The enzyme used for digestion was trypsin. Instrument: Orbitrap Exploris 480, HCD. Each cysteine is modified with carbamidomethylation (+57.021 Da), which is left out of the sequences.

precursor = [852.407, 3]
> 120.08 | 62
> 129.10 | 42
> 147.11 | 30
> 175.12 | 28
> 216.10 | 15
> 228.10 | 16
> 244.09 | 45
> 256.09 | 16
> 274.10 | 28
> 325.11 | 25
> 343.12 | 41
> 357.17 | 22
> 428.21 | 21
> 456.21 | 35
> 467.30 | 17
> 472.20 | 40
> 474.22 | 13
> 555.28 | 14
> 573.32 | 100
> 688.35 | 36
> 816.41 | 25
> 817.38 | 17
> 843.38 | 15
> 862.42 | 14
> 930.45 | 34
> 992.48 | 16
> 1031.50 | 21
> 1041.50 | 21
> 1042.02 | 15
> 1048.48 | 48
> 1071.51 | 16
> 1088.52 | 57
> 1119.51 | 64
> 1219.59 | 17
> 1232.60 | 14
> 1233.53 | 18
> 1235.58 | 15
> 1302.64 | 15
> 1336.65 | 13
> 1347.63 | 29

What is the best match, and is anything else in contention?
DGTSIVEKPYETFGTNQDPETVK
ID confidence: almost certain

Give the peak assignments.
120.08 -> imm(F) | 129.10 -> y1-H2O | 147.11 -> y1 | 216.10 -> internal TN | 244.09 -> internal QD | 256.09 -> b3-H2O | 274.10 -> b3 | 343.12 -> b4-H2O | 456.21 -> b5-H2O | 474.22 -> b5 | 555.28 -> b6-H2O | 573.32 -> y5 | 688.35 -> y6 | 816.41 -> y7 | 930.45 -> y8 | 1031.50 -> y9 | 1041.50 -> y18++ | 1088.52 -> y10 | 1219.59 -> b11 | 1235.58 -> y11

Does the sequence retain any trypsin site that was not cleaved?
There are none.